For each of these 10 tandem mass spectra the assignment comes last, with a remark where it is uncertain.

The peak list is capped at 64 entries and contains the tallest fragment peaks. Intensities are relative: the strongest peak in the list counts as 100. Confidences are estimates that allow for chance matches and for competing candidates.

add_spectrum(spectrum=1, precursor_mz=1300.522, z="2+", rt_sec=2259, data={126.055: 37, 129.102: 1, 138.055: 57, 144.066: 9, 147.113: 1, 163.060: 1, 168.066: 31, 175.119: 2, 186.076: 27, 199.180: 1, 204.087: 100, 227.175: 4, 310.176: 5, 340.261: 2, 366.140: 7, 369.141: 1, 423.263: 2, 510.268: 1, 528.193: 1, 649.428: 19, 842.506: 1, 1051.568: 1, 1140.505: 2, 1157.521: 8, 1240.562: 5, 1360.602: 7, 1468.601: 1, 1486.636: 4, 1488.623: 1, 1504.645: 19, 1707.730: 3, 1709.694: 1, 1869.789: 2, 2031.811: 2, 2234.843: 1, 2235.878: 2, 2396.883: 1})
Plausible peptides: not identified
Measured neutral mass: 2599.029 Da

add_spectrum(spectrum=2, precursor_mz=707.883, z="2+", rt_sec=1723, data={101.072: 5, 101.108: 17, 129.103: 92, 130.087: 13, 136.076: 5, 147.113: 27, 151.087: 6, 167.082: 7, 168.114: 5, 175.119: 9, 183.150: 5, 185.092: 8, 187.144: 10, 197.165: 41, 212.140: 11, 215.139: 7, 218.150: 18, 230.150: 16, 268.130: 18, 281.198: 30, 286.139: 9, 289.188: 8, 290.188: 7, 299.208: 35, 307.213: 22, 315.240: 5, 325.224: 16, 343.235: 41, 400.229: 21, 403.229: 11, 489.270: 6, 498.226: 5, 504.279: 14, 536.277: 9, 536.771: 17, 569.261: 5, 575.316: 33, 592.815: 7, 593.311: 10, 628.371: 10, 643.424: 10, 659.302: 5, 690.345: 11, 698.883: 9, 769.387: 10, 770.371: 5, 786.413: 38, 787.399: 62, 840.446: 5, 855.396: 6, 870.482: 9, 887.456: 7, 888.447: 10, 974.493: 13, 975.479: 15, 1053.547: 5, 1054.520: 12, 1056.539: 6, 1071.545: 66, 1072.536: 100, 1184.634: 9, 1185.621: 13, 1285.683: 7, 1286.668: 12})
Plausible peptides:
  KRFFNFGGVSGAK - 0.85
Matched intensity: 21%
Organism: Drosophila melanogaster
Measured neutral mass: 1413.751 Da
Residues whose order the peaks leave open: R2-F6, G7-G11
Annotated peaks:
101.108  a1
129.103  y1-H2O
130.087  y1-NH3
147.113  y1
218.150  y2
575.316  y7
698.883  p-H2O^2
840.446  b6
1286.668  y12

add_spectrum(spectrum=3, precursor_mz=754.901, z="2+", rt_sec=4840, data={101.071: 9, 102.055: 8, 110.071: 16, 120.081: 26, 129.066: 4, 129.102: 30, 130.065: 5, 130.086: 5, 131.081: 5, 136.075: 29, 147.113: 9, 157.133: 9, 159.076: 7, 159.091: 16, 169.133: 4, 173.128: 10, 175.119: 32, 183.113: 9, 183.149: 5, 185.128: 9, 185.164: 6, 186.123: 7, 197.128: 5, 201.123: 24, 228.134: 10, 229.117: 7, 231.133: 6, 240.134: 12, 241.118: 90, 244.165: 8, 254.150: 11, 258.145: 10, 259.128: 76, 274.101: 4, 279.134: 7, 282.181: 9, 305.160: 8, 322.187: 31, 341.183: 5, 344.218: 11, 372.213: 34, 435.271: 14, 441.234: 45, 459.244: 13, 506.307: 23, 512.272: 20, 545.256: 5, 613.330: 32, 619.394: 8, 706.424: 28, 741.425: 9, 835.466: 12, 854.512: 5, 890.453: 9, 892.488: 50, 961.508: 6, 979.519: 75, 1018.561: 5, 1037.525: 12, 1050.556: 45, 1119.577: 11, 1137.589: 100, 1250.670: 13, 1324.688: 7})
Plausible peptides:
  ALSSLFSMLNQAAR - 0.55
Measured neutral mass: 1507.787 Da
Annotated peaks:
101.071  immonium Q
120.081  immonium F
157.133  a2
175.119  y1
185.128  b2
244.165  a3
254.150  b3-H2O
341.183  b4-H2O
890.453  y8
1037.525  y9
1324.688  y12

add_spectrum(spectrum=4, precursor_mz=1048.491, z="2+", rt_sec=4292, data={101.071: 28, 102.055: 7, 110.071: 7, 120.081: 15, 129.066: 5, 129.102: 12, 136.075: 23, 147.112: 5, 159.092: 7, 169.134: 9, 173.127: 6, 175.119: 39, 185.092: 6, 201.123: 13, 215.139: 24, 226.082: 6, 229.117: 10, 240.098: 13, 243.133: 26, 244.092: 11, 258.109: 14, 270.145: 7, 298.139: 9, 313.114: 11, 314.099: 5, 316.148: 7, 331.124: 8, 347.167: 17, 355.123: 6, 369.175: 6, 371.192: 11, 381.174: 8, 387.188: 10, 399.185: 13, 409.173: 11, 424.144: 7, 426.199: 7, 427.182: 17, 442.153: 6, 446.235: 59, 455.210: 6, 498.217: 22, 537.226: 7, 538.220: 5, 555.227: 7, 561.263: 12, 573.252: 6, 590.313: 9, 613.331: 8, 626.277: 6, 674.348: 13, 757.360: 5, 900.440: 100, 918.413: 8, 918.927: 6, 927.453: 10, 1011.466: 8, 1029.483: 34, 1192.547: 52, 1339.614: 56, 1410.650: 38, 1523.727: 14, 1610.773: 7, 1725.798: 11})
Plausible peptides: unknown
Measured neutral mass: 2094.967 Da

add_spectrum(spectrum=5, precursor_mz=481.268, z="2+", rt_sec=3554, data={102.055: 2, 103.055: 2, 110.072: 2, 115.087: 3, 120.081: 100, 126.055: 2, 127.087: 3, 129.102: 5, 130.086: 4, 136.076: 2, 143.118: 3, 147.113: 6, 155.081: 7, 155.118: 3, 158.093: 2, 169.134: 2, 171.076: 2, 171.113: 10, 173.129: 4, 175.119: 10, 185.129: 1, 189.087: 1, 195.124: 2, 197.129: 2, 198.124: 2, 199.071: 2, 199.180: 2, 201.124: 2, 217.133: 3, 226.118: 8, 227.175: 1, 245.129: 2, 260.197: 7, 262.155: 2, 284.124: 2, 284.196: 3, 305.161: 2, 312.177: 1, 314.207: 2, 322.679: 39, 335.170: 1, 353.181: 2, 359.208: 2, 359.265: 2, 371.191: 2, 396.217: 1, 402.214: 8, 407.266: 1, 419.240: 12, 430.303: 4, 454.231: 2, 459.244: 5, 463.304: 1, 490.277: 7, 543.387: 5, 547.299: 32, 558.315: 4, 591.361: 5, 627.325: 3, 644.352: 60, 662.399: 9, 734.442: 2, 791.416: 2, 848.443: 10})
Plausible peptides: unassigned
Measured neutral mass: 960.521 Da

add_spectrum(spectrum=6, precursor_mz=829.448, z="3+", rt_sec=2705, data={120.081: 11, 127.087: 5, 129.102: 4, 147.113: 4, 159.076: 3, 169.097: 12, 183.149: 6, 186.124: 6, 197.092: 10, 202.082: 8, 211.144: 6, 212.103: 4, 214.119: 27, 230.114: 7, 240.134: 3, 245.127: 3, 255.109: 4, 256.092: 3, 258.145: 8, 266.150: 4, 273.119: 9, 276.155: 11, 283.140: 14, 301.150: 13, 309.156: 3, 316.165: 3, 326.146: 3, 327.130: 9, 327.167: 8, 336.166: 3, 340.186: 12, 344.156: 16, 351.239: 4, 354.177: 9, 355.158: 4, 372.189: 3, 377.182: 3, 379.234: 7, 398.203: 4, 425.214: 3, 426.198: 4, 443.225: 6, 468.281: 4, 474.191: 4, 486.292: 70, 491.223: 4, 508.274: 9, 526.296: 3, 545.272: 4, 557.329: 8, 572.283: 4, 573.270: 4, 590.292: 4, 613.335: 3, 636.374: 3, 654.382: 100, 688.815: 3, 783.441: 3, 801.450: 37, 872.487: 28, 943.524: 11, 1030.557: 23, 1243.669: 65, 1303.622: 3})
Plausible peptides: unknown
Measured neutral mass: 2485.322 Da

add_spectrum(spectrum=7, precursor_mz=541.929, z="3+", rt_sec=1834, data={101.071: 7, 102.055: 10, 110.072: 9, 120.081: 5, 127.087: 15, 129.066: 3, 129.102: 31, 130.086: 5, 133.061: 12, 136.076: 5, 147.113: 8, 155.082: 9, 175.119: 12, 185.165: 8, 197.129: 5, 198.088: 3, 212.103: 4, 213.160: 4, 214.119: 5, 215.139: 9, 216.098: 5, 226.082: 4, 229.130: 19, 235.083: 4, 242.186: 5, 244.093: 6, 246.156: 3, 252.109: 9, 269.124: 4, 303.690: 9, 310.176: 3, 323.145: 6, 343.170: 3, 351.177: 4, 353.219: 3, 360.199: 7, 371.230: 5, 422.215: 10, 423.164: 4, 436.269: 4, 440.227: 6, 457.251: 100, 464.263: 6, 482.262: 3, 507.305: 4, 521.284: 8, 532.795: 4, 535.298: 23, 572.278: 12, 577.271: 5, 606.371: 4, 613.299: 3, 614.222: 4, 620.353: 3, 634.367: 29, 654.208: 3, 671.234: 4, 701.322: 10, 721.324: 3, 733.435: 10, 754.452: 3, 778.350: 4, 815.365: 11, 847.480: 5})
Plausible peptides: none found
Measured neutral mass: 1622.765 Da

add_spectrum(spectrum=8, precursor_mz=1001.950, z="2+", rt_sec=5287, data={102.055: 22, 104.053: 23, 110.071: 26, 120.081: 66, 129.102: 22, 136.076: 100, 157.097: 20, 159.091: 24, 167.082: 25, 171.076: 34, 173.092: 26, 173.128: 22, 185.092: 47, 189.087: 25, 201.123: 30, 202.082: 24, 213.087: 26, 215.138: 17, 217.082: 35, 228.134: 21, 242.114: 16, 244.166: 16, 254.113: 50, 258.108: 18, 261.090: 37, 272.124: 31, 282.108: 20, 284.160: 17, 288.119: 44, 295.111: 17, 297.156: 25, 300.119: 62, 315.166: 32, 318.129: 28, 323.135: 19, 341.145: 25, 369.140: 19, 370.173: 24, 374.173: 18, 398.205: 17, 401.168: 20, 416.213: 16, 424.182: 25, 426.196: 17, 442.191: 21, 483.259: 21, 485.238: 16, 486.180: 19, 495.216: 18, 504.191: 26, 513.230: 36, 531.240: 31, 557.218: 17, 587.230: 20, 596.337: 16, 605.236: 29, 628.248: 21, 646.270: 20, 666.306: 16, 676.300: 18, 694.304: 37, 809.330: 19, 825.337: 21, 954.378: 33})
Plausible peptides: unidentified
Measured neutral mass: 2001.885 Da

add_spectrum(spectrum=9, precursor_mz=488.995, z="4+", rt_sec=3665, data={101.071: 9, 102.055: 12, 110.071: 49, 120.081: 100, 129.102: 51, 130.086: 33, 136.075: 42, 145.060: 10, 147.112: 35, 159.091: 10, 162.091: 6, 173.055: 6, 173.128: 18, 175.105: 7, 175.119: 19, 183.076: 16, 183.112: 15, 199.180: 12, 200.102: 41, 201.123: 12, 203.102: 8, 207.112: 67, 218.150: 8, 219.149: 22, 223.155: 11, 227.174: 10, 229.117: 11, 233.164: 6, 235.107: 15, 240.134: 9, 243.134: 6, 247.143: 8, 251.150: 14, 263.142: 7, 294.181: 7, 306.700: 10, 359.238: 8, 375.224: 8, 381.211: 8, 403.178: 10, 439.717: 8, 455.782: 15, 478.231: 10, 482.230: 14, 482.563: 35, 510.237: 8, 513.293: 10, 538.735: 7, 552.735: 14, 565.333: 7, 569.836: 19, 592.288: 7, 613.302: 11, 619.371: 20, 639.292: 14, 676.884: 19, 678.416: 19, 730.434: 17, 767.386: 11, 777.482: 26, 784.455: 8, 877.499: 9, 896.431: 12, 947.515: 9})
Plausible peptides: not identified
Measured neutral mass: 1951.951 Da

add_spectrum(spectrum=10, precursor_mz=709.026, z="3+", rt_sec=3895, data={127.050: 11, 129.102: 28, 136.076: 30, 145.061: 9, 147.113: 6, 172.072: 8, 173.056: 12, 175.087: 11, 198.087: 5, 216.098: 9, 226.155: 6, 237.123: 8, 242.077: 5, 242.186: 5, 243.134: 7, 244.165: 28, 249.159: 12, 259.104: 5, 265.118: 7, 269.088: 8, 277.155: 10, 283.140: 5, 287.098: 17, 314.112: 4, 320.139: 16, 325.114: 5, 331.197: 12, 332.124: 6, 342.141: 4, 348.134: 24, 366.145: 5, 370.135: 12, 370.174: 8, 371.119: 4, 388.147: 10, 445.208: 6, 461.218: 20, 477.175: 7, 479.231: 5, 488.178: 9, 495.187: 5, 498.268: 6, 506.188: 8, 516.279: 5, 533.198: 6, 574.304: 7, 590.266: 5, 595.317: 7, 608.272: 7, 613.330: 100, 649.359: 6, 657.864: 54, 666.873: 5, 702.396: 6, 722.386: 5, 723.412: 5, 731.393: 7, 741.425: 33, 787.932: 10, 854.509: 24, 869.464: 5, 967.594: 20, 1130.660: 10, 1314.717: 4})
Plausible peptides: no confident match
Measured neutral mass: 2124.056 Da

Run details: The sample is from Drosophila melanogaster. Enzymatic digestion was performed using trypsin. Instrument used: Q Exactive. Fragmentation used: HCD.